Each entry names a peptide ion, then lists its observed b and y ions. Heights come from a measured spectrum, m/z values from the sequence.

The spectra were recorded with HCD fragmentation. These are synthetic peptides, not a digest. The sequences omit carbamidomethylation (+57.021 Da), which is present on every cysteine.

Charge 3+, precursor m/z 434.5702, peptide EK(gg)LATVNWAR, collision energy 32
175.119 32 y1+
216.621 2 y3++
243.140 2 b3++
246.156 19 y2+
323.177 2 y5++
372.188 8 b2+
432.235 39 y3+
485.272 7 b3+
546.278 100 y4+
556.309 6 b4+
645.347 14 y5+
657.357 11 b5+
746.394 20 y6+
756.425 4 b6+
817.432 3 y7+

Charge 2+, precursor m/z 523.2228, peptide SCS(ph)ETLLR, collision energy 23
175.119 41 y1+
248.070 74 b2+
288.203 32 y2+
401.287 19 y3+
479.707 38 y7++
502.335 36 y4+
631.377 21 y5+
645.159 8 b5+
758.243 8 b6+
798.376 100 y6+

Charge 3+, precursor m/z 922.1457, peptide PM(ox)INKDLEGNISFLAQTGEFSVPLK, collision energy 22
147.113 7 y1+
357.250 100 y3+
456.318 17 y4+
543.350 7 y5+
564.771 7 b10++
621.313 17 b11++
664.829 17 b12++
690.419 7 y6+
738.364 17 b13++
794.906 34 b14++
830.424 38 b15++
876.483 41 y8+
894.453 31 b16++
944.977 34 b17++
957.471 7 b8+
977.530 38 y9+
1038.009 10 b19++
1105.589 34 y10+
1111.544 10 b20++
1128.535 7 b10+
1155.060 17 b21++
1176.626 45 y11+
1204.594 66 b22++
1241.620 10 b11+
1289.710 17 y12+
1309.662 7 b24++
1436.778 10 y13+
1523.810 14 y14+

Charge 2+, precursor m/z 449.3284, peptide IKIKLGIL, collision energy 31
132.102 49 y1+
242.186 12 b2+
245.186 49 y2+
327.239 9 b6++
355.270 5 b3+
383.781 7 b7++
483.365 9 b4+
596.449 5 b5+
653.471 100 b6+
656.471 35 y6+
766.555 33 b7+
784.565 3 y7+

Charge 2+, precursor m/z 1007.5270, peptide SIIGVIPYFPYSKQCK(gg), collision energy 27
201.123 4 b2+
314.207 3 b3+
371.229 14 b4+
470.297 31 b5+
583.381 6 b6+
586.282 2 y8++
677.340 2 y4+
716.340 15 y10++
764.372 3 y5+
772.882 8 y11++
907.469 2 y14++
990.566 1 b9+
1024.488 25 y7+
1171.556 8 y8+
1334.620 3 y9+
1431.673 100 y10+
1544.757 13 y11+
1700.846 2 y13+